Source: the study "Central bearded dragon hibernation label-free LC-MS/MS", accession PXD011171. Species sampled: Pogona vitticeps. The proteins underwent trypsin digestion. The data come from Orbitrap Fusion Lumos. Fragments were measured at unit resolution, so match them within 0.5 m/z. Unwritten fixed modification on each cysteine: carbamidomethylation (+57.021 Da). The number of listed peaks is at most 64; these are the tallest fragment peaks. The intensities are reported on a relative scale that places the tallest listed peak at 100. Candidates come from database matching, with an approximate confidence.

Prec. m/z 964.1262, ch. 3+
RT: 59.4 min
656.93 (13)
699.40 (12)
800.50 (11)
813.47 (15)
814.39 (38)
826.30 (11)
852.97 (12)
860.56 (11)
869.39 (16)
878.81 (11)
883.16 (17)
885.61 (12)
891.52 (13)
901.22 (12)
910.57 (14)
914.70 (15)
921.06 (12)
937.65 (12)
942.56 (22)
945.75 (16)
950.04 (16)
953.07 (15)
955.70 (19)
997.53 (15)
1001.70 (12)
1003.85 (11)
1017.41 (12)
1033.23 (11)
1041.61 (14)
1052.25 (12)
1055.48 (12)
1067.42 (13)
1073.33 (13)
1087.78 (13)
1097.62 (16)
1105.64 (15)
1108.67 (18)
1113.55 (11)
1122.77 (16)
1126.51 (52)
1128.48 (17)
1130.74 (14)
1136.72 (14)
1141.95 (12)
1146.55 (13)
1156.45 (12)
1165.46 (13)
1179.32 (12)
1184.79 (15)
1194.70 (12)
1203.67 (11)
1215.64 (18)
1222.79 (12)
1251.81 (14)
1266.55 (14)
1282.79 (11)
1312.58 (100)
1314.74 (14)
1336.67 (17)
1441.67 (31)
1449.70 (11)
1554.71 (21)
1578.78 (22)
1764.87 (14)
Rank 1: IRDQADDPSQPLLEPSWESYYQPR
How sure: probable
Other candidates: none
PTMs: none
Monoisotopic mass: 2889.3570 Da
Precursor mass error: -0.1 ppm
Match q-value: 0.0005
Protein: Phosphatidylserine lipase ABHD16A (ABHD16A, A0A6J0VCG7)
Species: Pogona vitticeps
Order not fixed by the main ion series: I1-D6, P8-Q10, P11-L12, S19-R24
Labelled peaks:
813.47	y6
942.56	y7
1128.48	y8
1215.64	y9
1312.58	y10
656.93	y10²⁺
1441.67	y11
1554.71	y12
1764.87	y14
883.16	y14²⁺
699.40	b6
814.39	b7
1126.51	b10
1336.67	b12
1449.70	b13
1578.78	b14